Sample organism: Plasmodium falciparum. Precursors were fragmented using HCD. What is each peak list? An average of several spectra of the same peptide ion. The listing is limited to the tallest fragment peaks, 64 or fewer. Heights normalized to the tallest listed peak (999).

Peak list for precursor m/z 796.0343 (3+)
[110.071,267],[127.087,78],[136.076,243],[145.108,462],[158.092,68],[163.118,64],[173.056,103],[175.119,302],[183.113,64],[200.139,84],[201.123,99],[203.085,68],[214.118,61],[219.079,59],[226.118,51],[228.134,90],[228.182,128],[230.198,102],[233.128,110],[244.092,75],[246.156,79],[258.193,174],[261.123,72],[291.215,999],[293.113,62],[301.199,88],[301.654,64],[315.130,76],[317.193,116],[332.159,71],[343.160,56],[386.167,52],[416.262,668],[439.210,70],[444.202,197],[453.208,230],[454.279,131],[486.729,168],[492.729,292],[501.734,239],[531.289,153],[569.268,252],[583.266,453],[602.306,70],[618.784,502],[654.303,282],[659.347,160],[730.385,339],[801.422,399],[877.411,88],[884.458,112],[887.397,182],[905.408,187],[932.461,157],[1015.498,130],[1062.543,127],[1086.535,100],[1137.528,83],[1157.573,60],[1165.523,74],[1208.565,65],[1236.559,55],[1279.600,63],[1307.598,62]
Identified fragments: 175.119 -> y1 +R | 246.156 -> y2 +A | 317.193 -> y3 +A | 416.262 -> y4 +V | 531.289 -> y5 +D | 659.347 -> y6 +Q | 730.385 -> y7 +A | 801.422 -> y8 +A | 932.461 -> y9 +M | 602.306 -> b4 | 301.654 -> b4++ | 905.408 -> b7 +ESS | 453.208 -> b7++ | 501.734 -> b8++ +P | 1165.523 -> b9 +Y | 583.266 -> b9++ | 1236.559 -> b10 +A | 618.784 -> b10++ | 1307.598 -> b11 +A | 654.303 -> b11++ | 158.092 -> y1-NH3 | 1015.498 -> y10-CH4SO | 1086.535 -> y11-CH4SO | 1157.573 -> y12-CH4SO | 887.397 -> b7-H2O | 444.202 -> b7-H2O++ | 492.729 -> b8-H2O++ | 877.411 -> a7 | 1137.528 -> a9 | 1208.565 -> a10 | 1279.600 -> a11 | 203.085 -> int. MA | 219.079 -> int. AM(ox) | 233.128 -> int. PY-CO | 244.092 -> int. QD | 261.123 -> int. PY | 315.130 -> int. AQD | 332.159 -> int. PYA | 343.160 -> int. QDV | 386.167 -> int. AAQD | 136.076 -> immonium Y | 145.108 -> intact tag
Assignment: (itraq4)-ADRDESSPYAAM(ox)MAAQDVAAR 95%
Molecular formula: C94[13C]3H156N29[15N]O36S2
Explained intensity: 68%
Bond coverage: 15 of 20